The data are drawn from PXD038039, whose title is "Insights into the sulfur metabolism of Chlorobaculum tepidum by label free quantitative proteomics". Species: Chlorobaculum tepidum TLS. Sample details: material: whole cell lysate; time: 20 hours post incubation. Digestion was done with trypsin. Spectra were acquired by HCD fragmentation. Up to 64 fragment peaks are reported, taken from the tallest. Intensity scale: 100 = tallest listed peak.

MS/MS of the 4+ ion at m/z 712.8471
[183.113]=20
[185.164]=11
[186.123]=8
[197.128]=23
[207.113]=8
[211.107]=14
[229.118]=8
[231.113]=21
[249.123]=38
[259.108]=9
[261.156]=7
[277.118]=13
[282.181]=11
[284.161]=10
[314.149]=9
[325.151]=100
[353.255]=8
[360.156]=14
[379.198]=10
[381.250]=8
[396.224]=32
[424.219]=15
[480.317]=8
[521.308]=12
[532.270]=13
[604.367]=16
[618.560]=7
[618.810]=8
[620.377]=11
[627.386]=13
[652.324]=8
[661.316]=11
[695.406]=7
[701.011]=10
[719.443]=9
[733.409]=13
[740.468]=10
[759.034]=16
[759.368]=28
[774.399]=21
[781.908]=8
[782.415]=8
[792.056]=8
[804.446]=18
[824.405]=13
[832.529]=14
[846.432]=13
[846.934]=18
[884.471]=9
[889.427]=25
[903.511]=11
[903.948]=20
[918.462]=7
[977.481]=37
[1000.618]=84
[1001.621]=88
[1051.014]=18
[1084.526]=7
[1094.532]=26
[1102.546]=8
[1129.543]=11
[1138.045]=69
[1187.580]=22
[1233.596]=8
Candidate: EFTPVSSFFDEFREIKDIEELDR (0.99)
Modifications: none
Molecular formula: C129H190N30O43
Calculated mass: 2847.3603 Da
Cleavages seen: 14 of 22
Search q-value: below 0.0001
Source protein: Aminopeptidase P (pepP, Q8KC18)
Position in protein: 124-146
Protein's organism: Chlorobaculum tepidum
Residues whose order the peaks leave open: E1-F2, F12-K16, E20-R23
Labelled peaks:
ion	m/z
y18^2	1138.045
a2	249.123
y15^2	977.481
y18^3 isotope	759.368
b18^2	1094.532
y7	889.427
y19^2	1187.580
y6	774.399
y14^2	903.948
y13^2 isotope	846.934
y16^2	1051.014
y18^3	759.034
b3-H2O	360.156
y4	532.270
y20^3	824.405
b2	277.118
y13^2	846.432
b6	661.316
y16^3	701.011
internal PVS	284.161
b2-H2O	259.108
y12^2 isotope	782.415
y19^3	792.056
y20^4 isotope	618.810
y12^2	781.908
y20^4	618.560
Further peaks fit a co-eluting peptide: KLDEVIGEMSMVAEGVLTSK, charge 3, m/z 712.70; its peaks: y6 604.367, y7 733.409, y8 804.446, b8 884.471, y9 903.511, b10 1102.546